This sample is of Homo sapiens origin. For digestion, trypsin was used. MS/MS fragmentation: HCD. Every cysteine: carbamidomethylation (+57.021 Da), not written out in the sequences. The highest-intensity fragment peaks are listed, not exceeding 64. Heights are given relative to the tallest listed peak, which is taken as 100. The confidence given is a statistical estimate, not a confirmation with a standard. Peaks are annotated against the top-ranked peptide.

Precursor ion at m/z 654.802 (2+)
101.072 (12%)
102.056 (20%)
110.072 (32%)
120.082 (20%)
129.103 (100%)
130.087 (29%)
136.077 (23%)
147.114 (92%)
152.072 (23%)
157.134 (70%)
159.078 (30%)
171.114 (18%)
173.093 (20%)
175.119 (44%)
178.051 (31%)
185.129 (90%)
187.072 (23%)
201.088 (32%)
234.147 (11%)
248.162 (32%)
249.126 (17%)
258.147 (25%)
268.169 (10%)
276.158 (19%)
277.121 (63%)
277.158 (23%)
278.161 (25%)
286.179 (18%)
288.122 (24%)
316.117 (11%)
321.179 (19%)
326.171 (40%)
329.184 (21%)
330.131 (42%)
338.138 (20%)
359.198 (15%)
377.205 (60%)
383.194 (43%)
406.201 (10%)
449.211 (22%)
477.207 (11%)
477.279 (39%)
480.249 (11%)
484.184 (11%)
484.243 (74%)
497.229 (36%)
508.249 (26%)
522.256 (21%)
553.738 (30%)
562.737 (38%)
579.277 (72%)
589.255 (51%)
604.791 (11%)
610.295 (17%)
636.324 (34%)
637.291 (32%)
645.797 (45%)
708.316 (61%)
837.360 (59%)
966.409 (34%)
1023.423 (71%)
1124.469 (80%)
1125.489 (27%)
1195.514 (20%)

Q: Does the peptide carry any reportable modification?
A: Modifications to report: none.

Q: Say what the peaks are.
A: {"y1 +K": 147.114, "y2 +S": 234.147, "y3 +S": 321.179, "y6 +GGS": 522.256, "y7 +G": 579.277, "y8 +E": 708.316, "y9 +E": 837.360, "y10 +E": 966.409, "y11 +G": 1023.423, "y12 +T": 1124.469, "y12++": 562.737, "y13 +A": 1195.514, "b2 +LA": 185.129, "b3 +T": 286.179, "y1-H2O": 129.103, "y1-NH3": 130.087, "y12-H2O++": 553.738, "y13-H2O++": 589.255, "b3-H2O": 268.169, "a2": 157.134, "precursor-H2O++": 645.797, "TG internal": 159.078, "AT internal": 173.093, "GE internal": 187.072, "TGE internal": 288.122, "GEE internal": 316.117, "immonium E": 102.056}

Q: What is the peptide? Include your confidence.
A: LATGEEEGGGSSSK
Estimated confidence: 99%
Close rivals: none found

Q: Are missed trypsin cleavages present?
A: It has none.

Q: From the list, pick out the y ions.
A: y1, y2, y3, y6, y7, y8, y9, y10, y11, y12 and y13.

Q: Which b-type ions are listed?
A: b2 and b3.

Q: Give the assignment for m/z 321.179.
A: Assignment for m/z 321.179: y3, i.e. the last 3 residues (SSK), charge 1+.